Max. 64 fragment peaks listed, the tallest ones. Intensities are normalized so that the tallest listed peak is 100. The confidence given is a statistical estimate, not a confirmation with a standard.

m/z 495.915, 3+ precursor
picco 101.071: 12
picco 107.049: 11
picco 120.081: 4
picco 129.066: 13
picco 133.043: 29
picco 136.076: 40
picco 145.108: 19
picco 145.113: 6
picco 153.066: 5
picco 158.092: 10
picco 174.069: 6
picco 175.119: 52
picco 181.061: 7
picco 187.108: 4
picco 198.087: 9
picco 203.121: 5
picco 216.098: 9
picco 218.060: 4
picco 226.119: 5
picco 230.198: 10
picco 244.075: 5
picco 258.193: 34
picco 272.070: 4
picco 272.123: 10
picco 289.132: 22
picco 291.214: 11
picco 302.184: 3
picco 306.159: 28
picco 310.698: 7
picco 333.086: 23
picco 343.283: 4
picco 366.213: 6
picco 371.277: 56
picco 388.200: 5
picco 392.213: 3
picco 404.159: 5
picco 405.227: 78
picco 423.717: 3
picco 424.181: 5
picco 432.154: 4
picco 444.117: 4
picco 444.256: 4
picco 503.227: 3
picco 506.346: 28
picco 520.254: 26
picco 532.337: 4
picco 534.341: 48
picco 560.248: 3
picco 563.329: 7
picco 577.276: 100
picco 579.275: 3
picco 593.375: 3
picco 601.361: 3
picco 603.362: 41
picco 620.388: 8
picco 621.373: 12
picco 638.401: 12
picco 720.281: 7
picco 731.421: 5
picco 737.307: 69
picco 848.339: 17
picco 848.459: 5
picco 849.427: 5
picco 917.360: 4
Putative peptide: [+144.1021]-ILYSQC[+57.0215]GDVMR 99%
Formula: C60[13C]3H104N17[15N]O19S2 | Theoretical neutral mass: 1484.7238 Da | Explained intensity: 83% | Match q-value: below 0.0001 | From protein: Myosin light polypeptide 6 (Myl6, Q60605) | Protein positions: 27-37 | Taxon: Mus musculus | Observed mass: 1484.723 Da | Order not fixed by the main ion series: none
Peak assignments:
mz,ion
101.071,Imm-Q
133.043,Imm-C(cam)
136.076,Imm-Y
145.108,whole tag
158.092,y1-NH3
175.119,y1
198.087,internal SQ-H2O
216.098,internal SQ
218.060,internal C[+57.0215]G
230.198,a1
258.193,b1
272.123,internal GDV
289.132,y2-NH3
306.159,y2
333.086,internal C[+57.0215]GD
343.283,a2
371.277,b2
388.200,y3-NH3
405.227,y3
424.181,y7-H2O^2
432.154,internal C[+57.0215]GDV
503.227,y4-NH3
506.346,a3
520.254,y4
534.341,b3
560.248,y5-NH3
577.276,y5
593.375,a4
603.362,b4-H2O
621.373,b4
720.281,y6-NH3
731.421,b5-H2O
737.307,y6
848.339,y7-NH3

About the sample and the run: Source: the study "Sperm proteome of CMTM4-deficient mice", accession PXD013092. Organism: Mus musculus. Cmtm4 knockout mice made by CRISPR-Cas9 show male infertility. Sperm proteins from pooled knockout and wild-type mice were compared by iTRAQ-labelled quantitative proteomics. Sample conditions: material: sperm; itraq mix: Cmtm4 knockout and wild type. Proteins were digested with trypsin. MS/MS acquired on Q Exactive.